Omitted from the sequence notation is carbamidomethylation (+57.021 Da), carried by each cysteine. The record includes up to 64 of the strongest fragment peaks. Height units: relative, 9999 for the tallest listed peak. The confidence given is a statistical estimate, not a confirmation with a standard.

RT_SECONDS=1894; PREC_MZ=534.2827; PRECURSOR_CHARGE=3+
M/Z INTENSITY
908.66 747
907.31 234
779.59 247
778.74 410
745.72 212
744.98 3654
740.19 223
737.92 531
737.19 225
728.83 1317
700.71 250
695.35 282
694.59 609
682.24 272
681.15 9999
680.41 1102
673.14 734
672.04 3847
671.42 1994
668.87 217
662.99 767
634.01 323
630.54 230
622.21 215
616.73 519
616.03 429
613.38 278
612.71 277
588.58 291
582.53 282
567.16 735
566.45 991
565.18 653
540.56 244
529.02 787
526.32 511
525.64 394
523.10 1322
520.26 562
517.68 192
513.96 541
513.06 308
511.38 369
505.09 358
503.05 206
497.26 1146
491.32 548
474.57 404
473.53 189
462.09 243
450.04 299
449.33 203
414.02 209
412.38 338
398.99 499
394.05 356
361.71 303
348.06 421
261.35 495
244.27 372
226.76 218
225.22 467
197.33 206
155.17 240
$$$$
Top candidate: IKEVSHEW[Trp->Kynurenin]DLVNK [probable]
PTMs: oxidation to kynurenine on W8; Molecular formula: C71H113N19O23; Calculated monoisotopic mass: 1599.8257 Da; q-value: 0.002; Neutral mass: 1599.826 Da; Stretches of unproven order: I1-K2, E3-V4, E7-K13
Fragment ions: y8^2 = 523.10, y9^2 = 566.45, y11^2 = 680.41, y7 = 907.31

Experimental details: The sample was obtained from Arabidopsis thaliana. The study identifies proteins that associate with the Arabidopsis plasma membrane SNARE SYP132. GFP-SYP132 and the control GPI-GFP were immunoprecipitated with GFP-trap from purified plasma membrane fractions, and the co-purified proteins were identified by LC-MS/MS. The sample: material: plasma membrane fraction, GFP-trap co-immunoprecipitate. Peptides were produced with trypsin as the protease. The spectra come from LTQ Orbitrap Elite, and fragmentation was by CID. Fragment tolerance: 0.5 m/z.